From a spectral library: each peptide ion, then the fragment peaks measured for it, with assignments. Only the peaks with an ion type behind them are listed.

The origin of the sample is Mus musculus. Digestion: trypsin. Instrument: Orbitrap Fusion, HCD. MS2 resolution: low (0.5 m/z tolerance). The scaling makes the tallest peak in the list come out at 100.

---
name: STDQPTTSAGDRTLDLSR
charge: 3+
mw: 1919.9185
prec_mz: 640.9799
x: [161.09, 171.01, 175.11, 189.03, 244.11, 286.11, 304.18, 375.24, 414.18, 430.71, 432.22, 516.88, 534.24, 552.45, 595.83, 646.52, 697.02, 714.38, 745.65, 809.58, 867.16]
i: [8, 4, 5, 10, 6, 4, 5, 8, 2, 2, 4, 4, 8, 3, 6, 5, 10, 4, 100, 10, 19]
ann: ["a_2", "b_2-H2O", "y_1", "b_2", "y_2-H2O", "b_3-H2O", "b_3", "y_3", "b_4-H2O", "y_7 2+", "b_4", "y_9 2+", "y_15-H2O 3+", "y_10 2+", "y_11 2+", "y_12 2+", "y_13 2+", "b_7-NH3", "y_14 2+", "y_15 2+", "y_16 2+"]
Certainty: high, 99%

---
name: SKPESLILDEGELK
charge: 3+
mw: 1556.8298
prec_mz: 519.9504
x: [129.24, 147.17, 199.18, 260.25, 402.51, 446.34, 575.36, 625.41, 642.38, 643.41, 690.36, 691.38, 737.44, 755.48, 756.47, 803.44, 804.45, 916.51, 917.51, 983.51, 1116.65]
i: [40, 19, 21, 23, 14, 25, 46, 20, 70, 25, 100, 35, 10, 34, 17, 91, 44, 12, 9, 3, 2]
ann: ["y_1-H2O", "y_1", "b_2-NH3", "y_2", "y_7 2+", "y_4", "y_5", "b_6-NH3", "b_6", "b_6 iso1", "y_6", "y_6 iso1", "b_7-H2O", "b_7", "b_7 iso1", "y_7", "y_7 iso1", "y_8", "y_8 iso1", "b_9", "y_10"]
Certainty: high, 99%

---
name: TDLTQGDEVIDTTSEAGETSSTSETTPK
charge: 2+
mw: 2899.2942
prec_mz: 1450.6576
x: [244.19, 431.17, 446.43, 541.17, 559.18, 575.19, 598.17, 599.19, 616.21, 662.29, 713.33, 731.28, 732.31, 763.47, 832.33, 842.35, 860.37, 937.40, 941.47, 959.44, 960.38, 1038.58, 1054.46, 1167.52, 1187.60, 1188.74, 1224.55, 1225.55, 1270.54, 1295.54, 1296.46, 1371.67, 1389.68, 1424.63, 1828.78]
i: [61, 24, 34, 20, 16, 17, 16, 22, 18, 36, 25, 33, 18, 32, 16, 54, 40, 44, 54, 100, 33, 67, 41, 36, 34, 22, 91, 55, 26, 71, 25, 21, 18, 18, 19]
ann: ["y_2", "b_4", "y_4", "b_5-H2O", "b_5", "y_5", "b_6-H2O", "b_6-NH3", "b_6", "y_6", "b_7-H2O", "b_7", "b_7 iso1", "y_7", "a_8", "b_8-H2O", "b_8", "y_9", "b_9-H2O", "b_9", "b_9 iso1", "y_10", "b_10-H2O", "y_11", "b_11", "b_11 iso1", "y_12", "y_12 iso1", "b_12-H2O", "y_13", "y_13 iso1", "b_13-H2O", "b_13", "y_14", "y_18"]
Certainty: high, 99%

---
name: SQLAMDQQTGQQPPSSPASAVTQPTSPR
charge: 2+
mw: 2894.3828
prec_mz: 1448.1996
x: [175.11, 216.11, 272.17, 329.18, 341.20, 359.20, 372.15, 400.25, 460.18, 531.37, 557.33, 558.34, 646.41, 685.33, 686.18, 774.30, 786.40, 787.37, 790.56, 884.40, 885.46, 902.43, 903.46, 956.54, 985.40, 988.45, 1003.39, 1043.49, 1170.48, 1188.54, 1189.63, 1211.69, 1212.60, 1298.69, 1316.59, 1317.57, 1482.79, 1579.77, 1580.82]
i: [7, 5, 22, 7, 4, 9, 4, 10, 4, 5, 100, 18, 7, 16, 5, 8, 37, 12, 12, 7, 15, 14, 6, 13, 5, 5, 12, 17, 7, 12, 5, 46, 25, 29, 34, 11, 4, 22, 15]
ann: ["y_1", "b_2", "y_2", "b_3", "y_3-H2O", "y_3", "a_4", "b_4", "y_4", "b_5", "y_5", "y_5 iso1", "b_6", "y_6", "y_6 iso1", "b_7", "y_7", "y_7 iso1", "y_16 2+", "b_8-H2O", "y_8", "b_8", "b_8 iso1", "y_9", "b_9-H2O", "y_20-H2O 2+", "b_9", "b_10-NH3 or y_10", "b_11-H2O", "b_11", "b_11 iso1", "y_12", "y_12 iso1", "y_13", "b_12", "b_12 iso1", "y_15", "y_16", "y_16 iso1"]
Certainty: high, 99%